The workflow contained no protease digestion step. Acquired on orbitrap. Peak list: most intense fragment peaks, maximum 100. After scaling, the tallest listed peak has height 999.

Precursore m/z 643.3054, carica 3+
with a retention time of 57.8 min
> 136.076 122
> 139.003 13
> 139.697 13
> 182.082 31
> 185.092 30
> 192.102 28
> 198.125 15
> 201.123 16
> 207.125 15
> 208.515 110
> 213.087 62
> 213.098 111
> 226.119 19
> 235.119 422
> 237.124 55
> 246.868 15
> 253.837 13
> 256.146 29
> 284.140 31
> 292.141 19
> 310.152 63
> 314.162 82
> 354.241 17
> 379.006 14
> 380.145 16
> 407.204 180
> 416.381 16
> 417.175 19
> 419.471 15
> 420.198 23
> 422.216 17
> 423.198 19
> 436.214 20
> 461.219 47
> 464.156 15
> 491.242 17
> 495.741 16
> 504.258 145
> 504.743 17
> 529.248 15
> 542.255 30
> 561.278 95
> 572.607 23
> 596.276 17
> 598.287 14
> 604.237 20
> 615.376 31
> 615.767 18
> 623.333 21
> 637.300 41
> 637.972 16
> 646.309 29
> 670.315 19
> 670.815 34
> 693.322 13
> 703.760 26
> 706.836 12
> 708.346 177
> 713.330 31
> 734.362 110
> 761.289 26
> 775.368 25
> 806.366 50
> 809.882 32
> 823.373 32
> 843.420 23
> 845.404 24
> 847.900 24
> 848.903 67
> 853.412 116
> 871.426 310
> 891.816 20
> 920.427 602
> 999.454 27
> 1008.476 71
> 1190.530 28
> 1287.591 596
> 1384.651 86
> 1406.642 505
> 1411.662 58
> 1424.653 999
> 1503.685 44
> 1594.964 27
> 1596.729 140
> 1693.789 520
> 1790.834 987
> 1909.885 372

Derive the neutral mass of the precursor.
First m/z − 1.00728, then × 3: 1926.894 Da.

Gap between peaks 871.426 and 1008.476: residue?
Difference 137.050, in line with histidine (H) (residue mass 137.059).

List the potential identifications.
HPPWAGPQHPDFGPPPHG
Probability: 0.99

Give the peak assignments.
internal PD-CO = 185.09 | internal PQ-CO = 198.13 | a2 = 207.13 | internal PD = 213.09 | y2 = 213.10 | internal PQ = 226.12 | b2 = 235.12 | internal PW-CO = 256.15 | internal PW = 284.14 | y3-H2O = 292.14 | y3 = 310.15 | b3-H2O = 314.16 | y4 = 407.20 | internal PDFG = 417.18 | internal GPQH = 420.20 | b8++ = 436.21 | b9-H2O++ = 495.74 | y5 = 504.26 | b9++ = 504.74 | y10++ = 529.25 | y6 = 561.28 | p-H2O+++ = 637.30 | b6 = 646.31 | y13++ = 670.32 | y7 = 708.35 | b15++ = 809.88 | y8 = 823.37 | b8-H2O = 853.41 | b8 = 871.43 | y9 = 920.43 | b9 = 1008.48 | b13-H2O = 1406.64 | b13 = 1424.65 | b14-H2O = 1503.69 | y15 = 1596.73 | y16 = 1693.79 | y17 = 1790.83

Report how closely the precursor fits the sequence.
Since the calculated m/z is 643.3044, the error works out to +1.5 ppm.